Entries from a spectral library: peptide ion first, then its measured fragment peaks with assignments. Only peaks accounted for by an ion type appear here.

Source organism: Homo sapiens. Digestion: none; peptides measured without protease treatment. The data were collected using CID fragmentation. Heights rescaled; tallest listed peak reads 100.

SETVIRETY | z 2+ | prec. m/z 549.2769
182.08 : 32 y1+ | 217.08 : 24 b2+ | 300.12 : 12 b3-H2O+ | 318.13 : 11 b3+ | 399.19 : 37 b4-H2O+ | 417.20 : 13 b4+ | 432.24 : 21 y7-H2O++ | 449.74 : 22 b8-H2O++ | 458.74 : 21 b8++ | 512.27 : 16 b5-H2O+ |
568.27 : 59 y4+ | 681.36 : 100 y5+ | 686.38 : 19 b6+ | 780.43 : 37 y6+ | 815.43 : 22 b7+ | 881.47 : 59 y7+ | 916.48 : 79 b8+
Reliability: 0.99

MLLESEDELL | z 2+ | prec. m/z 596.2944
245.13 : 3 b2+ | 245.19 : 7 y2+ | 358.16 : 5 internal-DEL | 358.22 : 8 b3+ | 487.26 : 23 b4+ | 489.26 : 11 y4+ | 618.30 : 3 y5+ | 687.32 : 3 y6-H2O+ | 703.33 : 19 b6+ | 705.33 : 22 y6+ |
818.36 : 5 b7+ | 834.37 : 9 y7+ | 929.39 : 6 b8-H2O+ | 947.40 : 48 b8+ | 1042.47 : 9 b9-H2O+ | 1060.49 : 100 b9+
Reliability: 0.99

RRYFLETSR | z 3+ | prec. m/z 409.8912
120.08 : 9 immonium F | 157.11 : 8 b2++ | 158.09 : 10 y1-NH3+ | 175.12 : 26 y1+ | 243.13 : 19 internal-LE | 262.15 : 14 y2+ | 312.18 : 12 b4++ | 363.20 : 92 y3+ | 433.24 : 52 b6++ | 459.25 : 38 b3-NH3+ |
474.23 : 36 y4-H2O+ | 474.76 : 12 b7-H2O++ | 476.27 : 50 b3+ | 483.76 : 16 b7++ | 492.24 : 100 y4+ | 518.27 : 23 b8-H2O++ | 527.28 : 33 b8++ | 536.28 : 54 y8++ | 605.33 : 30 y5+ | 606.32 : 80 b4-NH3+ |
719.40 : 17 b5-NH3+ | 752.39 : 9 y6+ | 915.46 : 12 y7+
Reliability: 0.99

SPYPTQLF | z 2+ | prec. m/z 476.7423
166.09 : 26 y1+ | 279.17 : 11 y2+ | 348.15 : 2 b3+ | 407.23 : 3 y3+ | 546.26 : 3 b5+ | 656.30 : 2 b6-H2O+ | 674.31 : 21 b6+ | 769.39 : 3 b7-H2O+ | 787.40 : 100 b7+
Reliability: 0.90

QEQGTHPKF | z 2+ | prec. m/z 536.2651
166.09 : 5 y1+ | 240.10 : 9 b2-H2O+ | 241.08 : 8 b2-NH3+ | 294.18 : 9 y2+ | 369.14 : 12 b3-NH3+ | 391.23 : 100 y3+ | 398.71 : 9 y7-H2O++ | 399.20 : 12 y7-NH3++ | 407.71 : 5 y7++ | 444.72 : 67 b8-H2O++ |
453.72 : 12 b8++ | 510.28 : 15 y4-H2O+ | 663.29 : 59 b6-H2O+ | 664.27 : 61 b6-NH3+ | 681.29 : 16 b6+ | 686.36 : 26 y6+ | 797.39 : 7 y7-NH3+ | 814.42 : 11 y7+ | 889.42 : 16 b8-NH3+
Reliability: 0.99